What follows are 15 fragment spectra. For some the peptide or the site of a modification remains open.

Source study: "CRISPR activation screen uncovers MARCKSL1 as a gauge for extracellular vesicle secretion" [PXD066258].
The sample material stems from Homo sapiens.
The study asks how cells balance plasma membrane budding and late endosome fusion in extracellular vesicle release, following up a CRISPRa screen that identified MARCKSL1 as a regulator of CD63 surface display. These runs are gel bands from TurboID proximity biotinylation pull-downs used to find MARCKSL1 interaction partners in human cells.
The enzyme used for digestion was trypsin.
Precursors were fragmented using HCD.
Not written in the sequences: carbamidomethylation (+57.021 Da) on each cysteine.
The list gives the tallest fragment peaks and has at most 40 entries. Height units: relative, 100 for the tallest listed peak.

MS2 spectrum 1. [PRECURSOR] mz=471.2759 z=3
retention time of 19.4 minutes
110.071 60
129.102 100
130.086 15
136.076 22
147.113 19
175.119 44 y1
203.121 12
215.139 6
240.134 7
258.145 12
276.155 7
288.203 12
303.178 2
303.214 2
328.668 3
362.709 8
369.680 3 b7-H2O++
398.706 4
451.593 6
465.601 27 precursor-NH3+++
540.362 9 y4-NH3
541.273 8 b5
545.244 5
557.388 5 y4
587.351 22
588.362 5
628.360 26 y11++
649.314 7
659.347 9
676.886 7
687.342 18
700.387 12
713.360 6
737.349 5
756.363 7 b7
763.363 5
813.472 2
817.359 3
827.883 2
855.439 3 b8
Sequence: RPSEAQSVILRR (confidence 90%)
Modified residues: none
Bonds covered: 5 of 11
Precursor neutral mass: 1410.806 Da
Order not fixed by the main ion series: P2-A5, Q6-S7, I9-R11

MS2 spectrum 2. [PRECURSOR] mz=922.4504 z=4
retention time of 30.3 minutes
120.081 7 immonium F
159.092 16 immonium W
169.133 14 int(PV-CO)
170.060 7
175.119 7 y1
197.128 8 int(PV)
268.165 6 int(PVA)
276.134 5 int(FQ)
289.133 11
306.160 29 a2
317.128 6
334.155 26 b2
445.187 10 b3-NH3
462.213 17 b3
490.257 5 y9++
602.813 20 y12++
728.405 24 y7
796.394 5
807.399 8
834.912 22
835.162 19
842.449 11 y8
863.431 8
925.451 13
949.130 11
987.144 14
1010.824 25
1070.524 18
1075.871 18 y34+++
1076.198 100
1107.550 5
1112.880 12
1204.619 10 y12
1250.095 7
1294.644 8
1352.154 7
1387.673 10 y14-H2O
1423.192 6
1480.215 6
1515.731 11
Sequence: WFQPVANAADAEAVRGAQDVAGGSNPGAHNPSANLAR (confidence 90%)
Modified residues: none
Bonds covered: 7 of 36
Precursor neutral mass: 3685.772 Da
Order not fixed by the main ion series: W1-F2, P4-N25, P26-A28, P31-A36

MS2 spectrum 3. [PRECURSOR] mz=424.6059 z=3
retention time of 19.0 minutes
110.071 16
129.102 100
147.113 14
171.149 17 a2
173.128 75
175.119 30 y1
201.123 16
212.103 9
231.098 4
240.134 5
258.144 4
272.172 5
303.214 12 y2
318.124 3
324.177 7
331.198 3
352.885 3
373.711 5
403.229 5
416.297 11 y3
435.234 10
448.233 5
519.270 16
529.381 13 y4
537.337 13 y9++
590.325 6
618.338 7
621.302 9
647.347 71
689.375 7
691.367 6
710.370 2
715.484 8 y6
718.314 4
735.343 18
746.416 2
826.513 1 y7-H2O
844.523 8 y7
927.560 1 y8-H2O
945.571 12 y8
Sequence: VVKTESVLIKR (confidence 99%)
Modified residues: none
Bonds covered: 8 of 10
Precursor neutral mass: 1270.796 Da
Order not fixed by the main ion series: S6-V7

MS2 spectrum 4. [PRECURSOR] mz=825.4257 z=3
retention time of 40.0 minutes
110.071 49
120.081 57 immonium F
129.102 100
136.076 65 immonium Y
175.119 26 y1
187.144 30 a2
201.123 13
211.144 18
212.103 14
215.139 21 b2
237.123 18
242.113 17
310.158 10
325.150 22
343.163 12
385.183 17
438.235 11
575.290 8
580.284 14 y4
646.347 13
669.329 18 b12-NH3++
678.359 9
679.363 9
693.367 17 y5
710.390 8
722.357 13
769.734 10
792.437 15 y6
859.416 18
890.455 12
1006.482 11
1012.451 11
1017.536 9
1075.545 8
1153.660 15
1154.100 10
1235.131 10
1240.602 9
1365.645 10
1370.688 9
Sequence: TIYEKLASAFTEEQAVLYNQR (confidence 90%)
Modified residues: none
Bonds covered: 5 of 20
Precursor neutral mass: 2473.255 Da
Order not fixed by the main ion series: T1-I2, Y3-A15, Y18-Q20

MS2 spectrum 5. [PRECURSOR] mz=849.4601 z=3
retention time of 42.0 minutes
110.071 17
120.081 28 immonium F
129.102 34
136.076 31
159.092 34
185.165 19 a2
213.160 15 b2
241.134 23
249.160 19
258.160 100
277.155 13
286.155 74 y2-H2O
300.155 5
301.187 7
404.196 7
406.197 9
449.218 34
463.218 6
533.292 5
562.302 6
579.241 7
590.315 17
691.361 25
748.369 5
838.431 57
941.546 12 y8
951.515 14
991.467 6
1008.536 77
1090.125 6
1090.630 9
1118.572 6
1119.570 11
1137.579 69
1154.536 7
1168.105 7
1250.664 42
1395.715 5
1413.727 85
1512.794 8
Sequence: LVVSSLEALESCFAVGPIIEKER (confidence 60%)
Precursor neutral mass: 2545.358 Da

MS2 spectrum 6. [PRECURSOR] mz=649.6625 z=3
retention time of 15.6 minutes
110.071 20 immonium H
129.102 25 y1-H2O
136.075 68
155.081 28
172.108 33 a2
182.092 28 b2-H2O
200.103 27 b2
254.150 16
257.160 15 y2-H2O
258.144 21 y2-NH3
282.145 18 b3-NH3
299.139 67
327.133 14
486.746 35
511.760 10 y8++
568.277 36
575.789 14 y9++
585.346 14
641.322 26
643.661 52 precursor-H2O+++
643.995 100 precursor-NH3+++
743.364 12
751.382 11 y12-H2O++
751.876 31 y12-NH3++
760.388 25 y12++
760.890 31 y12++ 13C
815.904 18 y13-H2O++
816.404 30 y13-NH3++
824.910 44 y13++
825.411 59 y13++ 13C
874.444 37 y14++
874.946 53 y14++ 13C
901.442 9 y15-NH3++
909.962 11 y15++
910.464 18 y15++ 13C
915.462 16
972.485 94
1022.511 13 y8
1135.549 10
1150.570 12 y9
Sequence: QAVEQQIQSHRETHQK (confidence 90%)
Modified residues: none
Bonds covered: 6 of 15
Precursor neutral mass: 1945.966 Da
Order not fixed by the main ion series: Q5-I7, S9-K16

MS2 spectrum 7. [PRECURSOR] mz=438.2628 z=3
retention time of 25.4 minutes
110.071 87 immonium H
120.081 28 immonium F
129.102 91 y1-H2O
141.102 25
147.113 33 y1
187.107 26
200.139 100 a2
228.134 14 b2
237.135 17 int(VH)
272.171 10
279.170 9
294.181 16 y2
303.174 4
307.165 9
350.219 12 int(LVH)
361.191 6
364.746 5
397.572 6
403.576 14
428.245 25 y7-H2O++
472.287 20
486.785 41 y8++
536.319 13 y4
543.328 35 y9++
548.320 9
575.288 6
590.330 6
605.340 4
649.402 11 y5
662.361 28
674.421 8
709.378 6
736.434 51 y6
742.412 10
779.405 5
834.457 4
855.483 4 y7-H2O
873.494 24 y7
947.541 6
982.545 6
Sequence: NILVHSLNKFK (confidence 99%)
Modified residues: none
Bonds covered: 8 of 10
Precursor neutral mass: 1311.767 Da
Order not fixed by the main ion series: N1-I2, N8-K9

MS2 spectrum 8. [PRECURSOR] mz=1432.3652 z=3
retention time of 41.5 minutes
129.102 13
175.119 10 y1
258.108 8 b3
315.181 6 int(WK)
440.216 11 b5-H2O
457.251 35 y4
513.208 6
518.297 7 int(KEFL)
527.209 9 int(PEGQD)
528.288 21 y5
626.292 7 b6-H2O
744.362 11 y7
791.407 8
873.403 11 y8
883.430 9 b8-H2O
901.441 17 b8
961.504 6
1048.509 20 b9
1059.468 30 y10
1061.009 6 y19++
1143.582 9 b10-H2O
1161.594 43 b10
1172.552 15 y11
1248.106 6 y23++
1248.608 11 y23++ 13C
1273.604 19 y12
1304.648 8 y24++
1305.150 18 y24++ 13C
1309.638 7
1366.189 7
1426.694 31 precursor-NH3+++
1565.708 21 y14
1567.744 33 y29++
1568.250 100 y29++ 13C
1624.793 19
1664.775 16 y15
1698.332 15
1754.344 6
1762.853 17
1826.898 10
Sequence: EAGLSWKEFLPEGQDIGAFVAEQKVEYTLGEESEAPGQR (confidence 90%)
Modified residues: none
Bonds covered: 17 of 38
Precursor neutral mass: 4294.074 Da
Order not fixed by the main ion series: E1-G3, L4-E8, P11-D15, G17-V20, A21-K24, E26-Y27, G30-E31, S33-E34, P36-Q38

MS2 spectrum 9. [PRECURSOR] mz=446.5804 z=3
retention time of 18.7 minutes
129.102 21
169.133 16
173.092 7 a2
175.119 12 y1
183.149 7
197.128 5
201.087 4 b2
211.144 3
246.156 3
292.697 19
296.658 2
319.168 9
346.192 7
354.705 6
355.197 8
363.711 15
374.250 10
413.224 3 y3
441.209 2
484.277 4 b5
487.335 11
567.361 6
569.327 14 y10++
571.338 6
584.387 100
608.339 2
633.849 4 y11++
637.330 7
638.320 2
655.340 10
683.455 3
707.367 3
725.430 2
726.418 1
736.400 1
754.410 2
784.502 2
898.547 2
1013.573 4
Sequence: AEAVLLRGDHTR (confidence 90%)
Modified residues: none
Bonds covered: 5 of 11
Precursor neutral mass: 1336.719 Da
Order not fixed by the main ion series: A3-L5, L6-D9, H10-T11

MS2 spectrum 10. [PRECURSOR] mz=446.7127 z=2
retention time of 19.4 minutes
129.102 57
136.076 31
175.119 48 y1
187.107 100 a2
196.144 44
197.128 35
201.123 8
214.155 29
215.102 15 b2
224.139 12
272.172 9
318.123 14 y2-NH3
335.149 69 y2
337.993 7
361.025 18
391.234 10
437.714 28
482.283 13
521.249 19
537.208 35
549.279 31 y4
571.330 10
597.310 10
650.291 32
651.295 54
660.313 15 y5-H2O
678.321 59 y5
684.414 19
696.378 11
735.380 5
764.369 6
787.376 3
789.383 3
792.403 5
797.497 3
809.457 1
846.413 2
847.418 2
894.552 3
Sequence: DVETICR (confidence 90%)
Modified residues: only the fixed ones
Bonds covered: 4 of 6
Precursor neutral mass: 891.411 Da
Order not fixed by the main ion series: D1-V2, T4-I5

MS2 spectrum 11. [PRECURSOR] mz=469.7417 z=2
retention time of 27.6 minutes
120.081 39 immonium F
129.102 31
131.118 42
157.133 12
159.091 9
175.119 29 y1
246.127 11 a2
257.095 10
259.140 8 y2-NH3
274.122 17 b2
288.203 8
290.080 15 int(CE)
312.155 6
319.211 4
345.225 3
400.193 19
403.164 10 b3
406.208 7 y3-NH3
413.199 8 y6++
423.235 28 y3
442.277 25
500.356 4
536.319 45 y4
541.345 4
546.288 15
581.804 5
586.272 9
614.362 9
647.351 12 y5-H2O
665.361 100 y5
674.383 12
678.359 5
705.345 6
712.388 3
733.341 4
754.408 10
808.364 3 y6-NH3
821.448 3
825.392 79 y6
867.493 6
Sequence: LCEIFTR (confidence 99%)
Modified residues: only the fixed ones
Bonds covered: 5 of 6
Precursor neutral mass: 937.469 Da
Order not fixed by the main ion series: F5-T6

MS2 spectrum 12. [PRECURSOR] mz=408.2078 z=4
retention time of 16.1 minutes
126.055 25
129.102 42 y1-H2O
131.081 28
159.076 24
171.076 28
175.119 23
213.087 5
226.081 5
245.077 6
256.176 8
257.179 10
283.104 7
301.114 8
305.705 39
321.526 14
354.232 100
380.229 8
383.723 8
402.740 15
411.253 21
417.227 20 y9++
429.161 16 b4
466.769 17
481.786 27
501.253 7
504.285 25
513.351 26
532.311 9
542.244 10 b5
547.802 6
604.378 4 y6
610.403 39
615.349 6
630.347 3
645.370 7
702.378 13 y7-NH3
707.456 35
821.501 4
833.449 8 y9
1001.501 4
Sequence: SPDELPSAGGDGGKSKK (confidence 90%)
Modified residues: none
Bonds covered: 4 of 16
Precursor neutral mass: 1628.802 Da
Order not fixed by the main ion series: S1-E4, P6-A8, G9-D11, G12-K17

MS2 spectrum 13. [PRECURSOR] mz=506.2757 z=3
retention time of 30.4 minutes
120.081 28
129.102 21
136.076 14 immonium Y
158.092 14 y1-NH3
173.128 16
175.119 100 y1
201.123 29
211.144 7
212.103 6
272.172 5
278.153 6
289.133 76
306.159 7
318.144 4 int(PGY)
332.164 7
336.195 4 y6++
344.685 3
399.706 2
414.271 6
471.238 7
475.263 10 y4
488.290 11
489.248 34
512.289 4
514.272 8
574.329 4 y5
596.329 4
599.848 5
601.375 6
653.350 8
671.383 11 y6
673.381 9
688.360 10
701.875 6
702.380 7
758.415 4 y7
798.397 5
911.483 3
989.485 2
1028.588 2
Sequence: TNPGYLLSPVTAQR (confidence 90%)
Modified residues: none
Bonds covered: 5 of 13
Precursor neutral mass: 1515.805 Da
Order not fixed by the main ion series: T1-L7, T11-Q13

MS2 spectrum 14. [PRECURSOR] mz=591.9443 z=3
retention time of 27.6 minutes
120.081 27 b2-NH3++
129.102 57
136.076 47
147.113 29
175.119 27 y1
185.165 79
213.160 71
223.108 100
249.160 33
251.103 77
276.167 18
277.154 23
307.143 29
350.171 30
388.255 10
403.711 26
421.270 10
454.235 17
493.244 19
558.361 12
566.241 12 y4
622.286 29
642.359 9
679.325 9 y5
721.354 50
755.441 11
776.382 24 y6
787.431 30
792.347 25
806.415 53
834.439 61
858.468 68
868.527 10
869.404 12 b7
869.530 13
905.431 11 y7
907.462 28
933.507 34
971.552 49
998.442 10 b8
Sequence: VRPEEEEEPLMEMR (confidence 90%)
Modified residues: none
Bonds covered: 5 of 13
Precursor neutral mass: 1772.811 Da
Order not fixed by the main ion series: V1-E7, M11-M13

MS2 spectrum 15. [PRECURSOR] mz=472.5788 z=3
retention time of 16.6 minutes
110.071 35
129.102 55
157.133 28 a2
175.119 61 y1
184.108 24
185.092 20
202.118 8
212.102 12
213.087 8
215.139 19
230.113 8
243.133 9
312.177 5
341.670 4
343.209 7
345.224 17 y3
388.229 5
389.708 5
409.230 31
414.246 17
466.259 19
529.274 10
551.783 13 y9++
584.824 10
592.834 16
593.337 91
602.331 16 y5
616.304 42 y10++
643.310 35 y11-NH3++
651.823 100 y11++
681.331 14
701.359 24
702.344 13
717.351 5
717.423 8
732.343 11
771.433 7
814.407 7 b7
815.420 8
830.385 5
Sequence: LAERESQEQGLR (confidence 99%)
Modified residues: none
Bonds covered: 6 of 11
Precursor neutral mass: 1414.715 Da
Order not fixed by the main ion series: R4-Q7, E8-Q9, G10-L11